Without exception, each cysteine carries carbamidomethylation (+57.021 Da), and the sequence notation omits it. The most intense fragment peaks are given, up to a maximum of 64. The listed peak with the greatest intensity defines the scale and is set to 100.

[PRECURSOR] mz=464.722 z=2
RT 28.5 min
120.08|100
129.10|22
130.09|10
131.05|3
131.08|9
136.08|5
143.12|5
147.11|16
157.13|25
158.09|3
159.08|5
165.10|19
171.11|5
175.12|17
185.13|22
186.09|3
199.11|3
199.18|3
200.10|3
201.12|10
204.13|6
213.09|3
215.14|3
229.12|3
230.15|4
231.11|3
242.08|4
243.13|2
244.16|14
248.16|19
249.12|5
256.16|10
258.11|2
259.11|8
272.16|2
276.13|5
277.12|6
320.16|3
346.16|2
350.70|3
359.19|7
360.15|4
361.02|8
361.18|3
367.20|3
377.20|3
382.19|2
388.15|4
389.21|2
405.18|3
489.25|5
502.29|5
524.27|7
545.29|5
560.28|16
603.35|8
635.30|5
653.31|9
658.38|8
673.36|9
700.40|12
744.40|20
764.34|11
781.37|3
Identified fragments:
- 147.11: y1
- 248.16: y2
- 377.20: y3
- 524.27: y4
- 653.31: y5
- 781.37: y6
- 276.13: b2
- 405.18: b3
- 129.10: y1-H2O
- 130.09: y1-NH3
- 230.15: y2-H2O
- 359.19: y3-H2O
- 635.30: y5-H2O
- 764.34: y6-NH3
- 382.19: y6-H2O^2
- 259.11: b2-NH3
- 388.15: b3-NH3
- 120.08: imm(F)
Suggested sequence: FQEFETK
Confidence: 99%
PTMs: none | Chemical formula: C43H61N9O14 | Monoisotopic mass: 927.4338 Da | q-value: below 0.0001 | Protein's organism: Mus musculus

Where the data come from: Source organism: Mus musculus. Sample details: material: male germ cells; time: round spermatids; fraction: fraction 1. Digestion enzyme: trypsin. Fragment spectra were generated by HCD and measured on Q Exactive HF.